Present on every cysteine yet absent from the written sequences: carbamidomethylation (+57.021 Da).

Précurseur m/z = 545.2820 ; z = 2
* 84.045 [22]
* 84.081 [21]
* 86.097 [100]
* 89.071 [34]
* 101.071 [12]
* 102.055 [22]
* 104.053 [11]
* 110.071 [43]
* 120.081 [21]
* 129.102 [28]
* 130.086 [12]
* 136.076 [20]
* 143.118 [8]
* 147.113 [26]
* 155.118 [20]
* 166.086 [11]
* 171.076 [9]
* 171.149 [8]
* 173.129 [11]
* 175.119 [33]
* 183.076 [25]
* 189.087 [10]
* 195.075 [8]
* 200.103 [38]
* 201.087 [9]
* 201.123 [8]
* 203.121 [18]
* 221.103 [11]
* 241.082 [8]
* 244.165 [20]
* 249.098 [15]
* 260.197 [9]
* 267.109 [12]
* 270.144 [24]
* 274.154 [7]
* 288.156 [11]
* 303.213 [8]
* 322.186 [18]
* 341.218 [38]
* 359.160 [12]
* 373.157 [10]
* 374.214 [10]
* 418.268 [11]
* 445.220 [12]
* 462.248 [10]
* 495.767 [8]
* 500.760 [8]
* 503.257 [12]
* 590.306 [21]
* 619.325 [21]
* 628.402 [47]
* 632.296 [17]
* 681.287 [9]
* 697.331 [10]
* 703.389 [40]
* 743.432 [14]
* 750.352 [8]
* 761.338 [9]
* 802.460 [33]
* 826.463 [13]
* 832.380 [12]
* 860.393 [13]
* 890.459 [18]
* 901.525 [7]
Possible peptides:
#1 AQM(+15.99)DPLSALK - high
Modified residues: oxidation on M3 | Formula: C46H80N12O16S | Calculated monoisotopic mass: 1088.5536 Da | Intensity explained: 36% | Backbone bonds with an ion: 6 of 9 | Taxon: Mus musculus | Observed mass: 1088.549 Da | Residues whose order the peaks leave open: A1-Q2, P5-L6, S7-A8
Peak labels: 84.045 is Imm-Q-NH3; 84.081 is Imm-K-NH3; 86.097 is Imm-L/I; 101.071 is Imm-Q; 104.053 is Imm-M; 129.102 is y1-H2O+; 130.086 is y1-NH3+; 147.113 is y1+; 183.076 is b2-NH3+; 200.103 is b2+; 260.197 is y2+; 418.268 is y4+; 500.760 is y9-H2O++; 628.402 is y6+; 743.432 is y7+; 826.463 is y8-CH4SO+; 890.459 is y8+

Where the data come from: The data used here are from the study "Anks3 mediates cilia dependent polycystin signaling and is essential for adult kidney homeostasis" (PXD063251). The biological material was derived from Mus musculus. Sample conditions: strain: Pkd1 flox/flox; Pax8rtTA; TetOCre; material: primary kidney cell culture; extract: anti-Anks3 immunoprecipitate, 75 kDa gel band. Enzyme: trypsin. The mass spectrometer was Q Exactive Plus.